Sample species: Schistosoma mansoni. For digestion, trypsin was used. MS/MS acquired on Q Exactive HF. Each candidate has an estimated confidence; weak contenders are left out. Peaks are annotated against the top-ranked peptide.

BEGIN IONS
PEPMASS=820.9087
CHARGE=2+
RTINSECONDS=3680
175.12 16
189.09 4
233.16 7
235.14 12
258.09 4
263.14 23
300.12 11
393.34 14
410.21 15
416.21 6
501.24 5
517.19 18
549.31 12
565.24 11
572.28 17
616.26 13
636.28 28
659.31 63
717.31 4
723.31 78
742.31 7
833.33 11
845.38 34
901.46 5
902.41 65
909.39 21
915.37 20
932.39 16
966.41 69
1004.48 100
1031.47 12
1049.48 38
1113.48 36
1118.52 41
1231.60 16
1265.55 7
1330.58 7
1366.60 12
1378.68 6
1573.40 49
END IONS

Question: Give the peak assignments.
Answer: y1 +R at 175.12, y4 +QFV at 549.31, y8 at 1004.48, y9 +N at 1118.52, y10 +L at 1231.60, y11 +F at 1378.68, b2 +YV at 263.14, b3 +F at 410.21, a2 at 235.14

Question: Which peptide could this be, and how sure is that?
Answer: YVFLNPNEDQFVR
Est. probability: 0.99
Next best: none in contention
Likely also present: LTNSPC(+57.02)C(+57.02)VVTSEFGWSANM(+15.99)ER [z=3] - b4 at 416.21, y4 at 565.24, y5 at 636.28, y6 at 723.31, b7 at 833.33, y7 at 909.39, b8 at 932.39, y8 at 966.41, b9 at 1031.47, y9 at 1113.48